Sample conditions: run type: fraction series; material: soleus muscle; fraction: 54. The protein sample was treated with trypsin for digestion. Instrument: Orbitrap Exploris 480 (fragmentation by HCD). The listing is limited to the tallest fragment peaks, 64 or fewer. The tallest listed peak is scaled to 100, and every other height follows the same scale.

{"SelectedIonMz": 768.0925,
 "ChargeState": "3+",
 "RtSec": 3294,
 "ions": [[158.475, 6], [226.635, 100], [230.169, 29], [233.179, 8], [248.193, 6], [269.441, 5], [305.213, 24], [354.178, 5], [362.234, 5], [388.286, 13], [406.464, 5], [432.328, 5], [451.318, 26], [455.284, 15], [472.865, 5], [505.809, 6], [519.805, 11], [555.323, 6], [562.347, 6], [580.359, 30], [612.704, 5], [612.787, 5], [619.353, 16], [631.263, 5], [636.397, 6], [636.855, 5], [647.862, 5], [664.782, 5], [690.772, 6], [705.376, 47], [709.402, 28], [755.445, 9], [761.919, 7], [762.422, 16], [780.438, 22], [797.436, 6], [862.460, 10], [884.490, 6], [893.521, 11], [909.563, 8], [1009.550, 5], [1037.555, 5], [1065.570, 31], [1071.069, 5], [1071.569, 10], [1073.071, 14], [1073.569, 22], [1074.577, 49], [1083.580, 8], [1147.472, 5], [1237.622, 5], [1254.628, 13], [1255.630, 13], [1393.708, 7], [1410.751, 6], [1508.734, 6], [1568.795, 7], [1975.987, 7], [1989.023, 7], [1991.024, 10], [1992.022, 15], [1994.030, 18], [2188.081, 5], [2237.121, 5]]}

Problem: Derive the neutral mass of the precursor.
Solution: 2301.256 Da, where the mass equals 3 times (m/z − 1.00728).

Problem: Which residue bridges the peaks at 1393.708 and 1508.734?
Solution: gap=115.026; residue=aspartate (D); residue mass=115.027

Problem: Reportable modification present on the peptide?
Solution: Yes, the peptide has a TMTpro tag on the N-terminus, a TMTpro tag on K2 and a TMTpro tag on K13.

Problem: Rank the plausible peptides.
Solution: [TMTpro]-GK[TMTpro]DEAQGDLAEEK[TMTpro]
Posterior probability: 99%

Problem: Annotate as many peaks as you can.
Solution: 305.213 is tag ion, 362.234 is b1, 451.318 is y1, 455.284 is b3 2+, 519.805 is b4 2+, 555.323 is b5 2+, 562.347 is y2-H2O, 580.359 is y2, 619.353 is b6 2+, 647.862 is b7 2+, 705.376 is b8 2+, 709.402 is y3, 761.919 is b9 2+, 762.422 is precursor-NH3 3+, 780.438 is y4, 797.436 is b10 2+, 893.521 is y5, 909.563 is b3, 1065.570 is y7, 1393.708 is y10, 1508.734 is y11